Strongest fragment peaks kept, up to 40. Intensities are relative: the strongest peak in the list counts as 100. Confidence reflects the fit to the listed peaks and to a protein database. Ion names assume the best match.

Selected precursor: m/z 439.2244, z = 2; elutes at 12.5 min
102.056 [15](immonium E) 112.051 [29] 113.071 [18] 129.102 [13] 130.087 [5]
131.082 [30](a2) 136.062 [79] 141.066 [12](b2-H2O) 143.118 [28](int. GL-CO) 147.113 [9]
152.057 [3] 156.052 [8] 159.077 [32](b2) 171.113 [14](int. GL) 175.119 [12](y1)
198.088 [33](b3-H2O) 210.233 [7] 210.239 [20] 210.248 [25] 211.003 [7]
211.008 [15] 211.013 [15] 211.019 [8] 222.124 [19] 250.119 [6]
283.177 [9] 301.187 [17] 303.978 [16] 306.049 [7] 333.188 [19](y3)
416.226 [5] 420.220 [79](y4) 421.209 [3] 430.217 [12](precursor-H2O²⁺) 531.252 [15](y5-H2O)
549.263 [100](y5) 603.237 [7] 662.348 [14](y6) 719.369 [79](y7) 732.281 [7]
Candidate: GTGLESGTR
Probability correct: 99%
Calculated monoisotopic mass: 876.4301 Da
Mass error: +4.7 ppm
Matched intensity: 58%
Measured neutral mass: 876.434 Da
Stretches of unproven order: G1-T2, G7-T8

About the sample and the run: Sample source (organism): Mus musculus. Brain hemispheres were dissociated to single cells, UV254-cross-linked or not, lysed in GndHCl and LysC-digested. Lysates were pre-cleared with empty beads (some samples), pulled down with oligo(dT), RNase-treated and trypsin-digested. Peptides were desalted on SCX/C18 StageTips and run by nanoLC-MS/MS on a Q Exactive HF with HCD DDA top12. Conditions of this sample: material: brain hemisphere dissociated cells; genotype: wild type (R6/2 littermate); treatment: not cross-linked; extract: oligo(dT) pull-down of RNA-bound peptides; method: Q Exactive HF, C18 nanoLC, DDA. Proteolytic enzyme: trypsin. Tandem mass spectra were obtained by HCD.